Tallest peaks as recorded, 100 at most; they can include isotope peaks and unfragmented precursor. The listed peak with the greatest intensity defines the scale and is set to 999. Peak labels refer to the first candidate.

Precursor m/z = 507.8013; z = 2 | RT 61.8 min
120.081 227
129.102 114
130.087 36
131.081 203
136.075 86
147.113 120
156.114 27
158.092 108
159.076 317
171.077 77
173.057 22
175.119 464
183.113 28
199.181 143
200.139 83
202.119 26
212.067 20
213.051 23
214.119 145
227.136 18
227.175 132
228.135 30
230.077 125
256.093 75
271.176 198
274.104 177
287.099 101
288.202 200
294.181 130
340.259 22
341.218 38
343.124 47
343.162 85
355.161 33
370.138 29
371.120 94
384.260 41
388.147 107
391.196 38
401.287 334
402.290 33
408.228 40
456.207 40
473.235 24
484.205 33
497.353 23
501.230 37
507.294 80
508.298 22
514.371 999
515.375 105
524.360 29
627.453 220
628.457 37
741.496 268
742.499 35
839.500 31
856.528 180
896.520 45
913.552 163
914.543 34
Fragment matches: 175.12 y1 | 288.20 y2 | 401.29 y3 | 514.37 y4 | 627.45 y5 | 741.50 y6 | 856.53 y7 | 913.55 y8 | 159.08 b2 | 274.10 b3 | 388.15 b4 | 501.23 b5 | 158.09 y1-NH3 | 271.18 y2-NH3 | 384.26 y3-NH3 | 839.50 y7-NH3 | 896.52 y8-NH3 | 256.09 b3-H2O | 370.14 b4-H2O | 371.12 b4-NH3 | 484.21 b5-NH3 | 131.08 a2 | 473.24 a5 | 173.06 internal GD | 199.18 internal IL-CO | 200.14 internal NI-CO | 227.18 internal IL | 228.14 internal NI | 230.08 internal DN | 287.10 internal GDN | 340.26 internal ILI | 341.22 internal NIL | 343.16 internal DNI | 402.29 y3 iso1 | 515.38 y4 iso1 | 628.46 y5 iso1 | 742.50 y6 iso1
Suggested sequence: TGDNILILR
Confidence: 0.99
Competing matches: nothing close
Elemental formula: C44H79N13O14; Share of listed intensity explained: 79%; Residues the ladder does not order: none

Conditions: Species: Treponema denticola ATCC 35405. The sample: strain: ATCC 35405. The peptides result from digestion with trypsin. Measured on Q Exactive.